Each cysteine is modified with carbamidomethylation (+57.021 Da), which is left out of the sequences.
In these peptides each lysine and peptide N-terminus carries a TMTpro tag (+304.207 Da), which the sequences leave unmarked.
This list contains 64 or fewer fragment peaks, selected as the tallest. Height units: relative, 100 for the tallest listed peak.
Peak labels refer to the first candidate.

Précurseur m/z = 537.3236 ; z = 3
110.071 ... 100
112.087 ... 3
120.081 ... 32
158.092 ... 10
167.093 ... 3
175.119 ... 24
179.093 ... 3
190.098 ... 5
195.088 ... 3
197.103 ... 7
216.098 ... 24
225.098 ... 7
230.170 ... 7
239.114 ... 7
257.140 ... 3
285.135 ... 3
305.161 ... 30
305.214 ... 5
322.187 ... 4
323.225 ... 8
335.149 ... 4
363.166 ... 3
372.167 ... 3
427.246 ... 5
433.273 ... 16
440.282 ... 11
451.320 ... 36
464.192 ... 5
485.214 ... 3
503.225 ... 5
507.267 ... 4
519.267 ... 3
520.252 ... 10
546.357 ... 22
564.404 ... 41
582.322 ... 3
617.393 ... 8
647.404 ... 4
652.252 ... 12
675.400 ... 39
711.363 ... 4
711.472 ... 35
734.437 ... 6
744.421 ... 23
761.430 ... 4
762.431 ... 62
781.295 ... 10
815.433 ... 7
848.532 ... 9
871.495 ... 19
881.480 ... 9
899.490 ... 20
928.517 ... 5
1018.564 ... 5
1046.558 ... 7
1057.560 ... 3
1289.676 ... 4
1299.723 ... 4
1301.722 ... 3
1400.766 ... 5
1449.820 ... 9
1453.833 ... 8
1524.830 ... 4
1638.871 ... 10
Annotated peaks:
mz,ion
451.320,y1 +K
564.404,y2 +L
711.472,y3 +F
848.532,y4 +H
433.273,b2 +GA
546.357,b3 +L
675.400,b4 +E
762.431,b5 +S
899.490,b6 +H
1046.558,b7 +F
744.421,b5-H2O
881.480,b6-H2O
647.404,a4
734.437,a5
871.495,a6
1018.564,a7
197.103,internal SH-CO
225.098,internal SH
257.140,internal HF-CO
285.135,internal HF
372.167,internal SHF
110.071,imm. H
120.081,imm. F
305.214,cleaved tag
Candidates:
1. GALESHFLK | 0.99
Modifications: only the fixed ones; Elemental formula: C62[13C]14H122N14[15N]4O19; Monoisotopic mass: 1608.9485 Da; Precursor mass error: +0.3 ppm; Share of listed intensity explained: 64%; Backbone bonds with an ion: 7 of 8; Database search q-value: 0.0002

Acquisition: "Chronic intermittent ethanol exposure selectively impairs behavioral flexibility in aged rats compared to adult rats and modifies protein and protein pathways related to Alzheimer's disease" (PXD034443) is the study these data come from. Sampled organism(s): Rattus norvegicus. Experimental condition: material: hippocampus; time: young adult (8 weeks old at start); tmt mix: ethanol gavage and water gavage rats; fraction: 9. The protein sample was treated with trypsin for digestion. Instrument of acquisition: Q Exactive HF.